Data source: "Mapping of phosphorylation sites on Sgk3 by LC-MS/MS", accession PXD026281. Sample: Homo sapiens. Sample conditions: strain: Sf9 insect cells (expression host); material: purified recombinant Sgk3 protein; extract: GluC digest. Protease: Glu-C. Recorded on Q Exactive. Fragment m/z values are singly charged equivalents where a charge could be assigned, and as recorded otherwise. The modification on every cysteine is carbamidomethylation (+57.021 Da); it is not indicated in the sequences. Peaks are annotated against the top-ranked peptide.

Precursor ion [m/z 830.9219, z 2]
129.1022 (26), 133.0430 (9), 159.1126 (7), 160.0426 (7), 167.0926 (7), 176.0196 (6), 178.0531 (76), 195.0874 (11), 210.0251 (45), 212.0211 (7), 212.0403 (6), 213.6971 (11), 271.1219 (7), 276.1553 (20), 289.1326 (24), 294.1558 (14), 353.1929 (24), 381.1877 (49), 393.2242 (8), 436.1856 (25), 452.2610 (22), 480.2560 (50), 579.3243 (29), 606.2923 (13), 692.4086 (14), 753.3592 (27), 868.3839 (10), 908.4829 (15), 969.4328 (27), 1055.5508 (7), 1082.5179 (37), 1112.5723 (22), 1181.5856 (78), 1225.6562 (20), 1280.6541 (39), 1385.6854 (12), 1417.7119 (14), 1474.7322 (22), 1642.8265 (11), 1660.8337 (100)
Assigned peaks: 133.0430 is immonium C(cam), 159.1126 is a2, 167.0926 is internal GH-CO, 195.0874 is internal GH, 276.1553 is y2, 289.1326 is internal CK, 294.1558 is internal VGH, 353.1929 is a4, 381.1877 is b4, 393.2242 is internal VGHV, 436.1856 is y3, 452.2610 is a5, 480.2560 is b5, 579.3243 is b6, 606.2923 is y5, 692.4086 is b7, 753.3592 is y6, 868.3839 is y7, 908.4829 is b9, 969.4328 is y8, 1055.5508 is b10, 1082.5179 is y9, 1112.5723 is b11, 1181.5856 is y10, 1225.6562 is b12, 1280.6541 is y11, 1385.6854 is b13, 1417.7119 is y12, 1474.7322 is y13, 1660.8337 is parent
Candidate peptides:
1) SVGHVVLTDFGLCKE - 99%
Molecular formula: C73H117N19O23S
Theoretical neutral mass: 1659.8290 Da
Precursor mass error: +0.1 ppm
Explained intensity: 79%
Cleavages seen: 12 of 14
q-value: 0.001
Protein: Serine/threonine-protein kinase Sgk3 (SGK3, Q96BR1)
Residues: 296-310
Species: Homo sapiens
Measured neutral mass: 1659.829 Da
Cleavage: one end was not made by the enzyme
Order taken from the database: S1-V2, K14-E15